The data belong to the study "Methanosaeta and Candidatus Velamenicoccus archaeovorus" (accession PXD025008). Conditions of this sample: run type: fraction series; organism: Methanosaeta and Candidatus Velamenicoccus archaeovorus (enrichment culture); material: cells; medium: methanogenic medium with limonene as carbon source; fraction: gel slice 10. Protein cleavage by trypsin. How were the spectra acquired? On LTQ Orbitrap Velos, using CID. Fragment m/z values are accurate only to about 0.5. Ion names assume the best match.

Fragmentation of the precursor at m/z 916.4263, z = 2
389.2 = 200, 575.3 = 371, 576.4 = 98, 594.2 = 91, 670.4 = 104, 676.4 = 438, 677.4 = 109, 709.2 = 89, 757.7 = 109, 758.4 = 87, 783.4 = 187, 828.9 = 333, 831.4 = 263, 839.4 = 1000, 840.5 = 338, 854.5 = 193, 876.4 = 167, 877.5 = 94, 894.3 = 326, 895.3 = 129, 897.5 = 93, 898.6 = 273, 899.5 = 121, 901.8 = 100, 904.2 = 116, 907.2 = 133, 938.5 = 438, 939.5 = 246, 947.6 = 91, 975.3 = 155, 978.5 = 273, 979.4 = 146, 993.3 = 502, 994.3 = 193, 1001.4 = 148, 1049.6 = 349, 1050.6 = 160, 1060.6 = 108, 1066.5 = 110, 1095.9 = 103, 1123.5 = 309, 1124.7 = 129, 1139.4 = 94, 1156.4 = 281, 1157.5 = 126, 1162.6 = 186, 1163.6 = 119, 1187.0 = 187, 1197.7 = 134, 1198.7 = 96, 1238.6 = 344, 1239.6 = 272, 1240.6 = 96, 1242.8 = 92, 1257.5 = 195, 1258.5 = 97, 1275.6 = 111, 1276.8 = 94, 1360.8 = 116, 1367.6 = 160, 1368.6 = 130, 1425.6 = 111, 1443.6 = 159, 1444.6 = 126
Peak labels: 389.2 y3+ +TLR, 575.3 y4+ +W, 676.4 y5+ +T, 839.4 y6+ +Y, 938.5 y7+ +V, 1066.5 y8+ +Q, 1123.5 y9+ +G, 1238.6 y10+ +D, 1367.6 y11+ +E, 594.2 b5+, 709.2 b6+ +D, 894.3 b8+ +GQ, 993.3 b9+ +V, 1156.4 b10+ +Y, 1257.5 b11+ +T, 1443.6 b12+ +W, 1049.6 y8-NH3+, 876.4 b8-H2O+, 1139.4 b10-NH3+, 1425.6 b12-H2O+, 576.4 y4+ 13C, 677.4 y5+ 13C, 840.5 y6+ 13C, 877.5 b8-H2O+ 13C, 895.3 b8+ 13C, 939.5 y7+ 13C, 994.3 b9+ 13C, 1050.6 y8-NH3+ 13C, 1124.7 y9+ 13C, 1157.5 b10+ 13C, 1239.6 y10+ 13C, 1258.5 b11+ 13C, 1368.6 y11+ 13C, 1444.6 b12+ 13C
ID: ADMFEDGQVYTWTLR
P(correct): 0.90
Modifications: none
Elemental formula: C82H118N20O26S
Share of listed intensity explained: 65%
Backbone bonds with an ion: 9 of 14
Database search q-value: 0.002
Neutral mass: 1830.838 Da
Order not shown by the fragments: A1-F4, T13-R15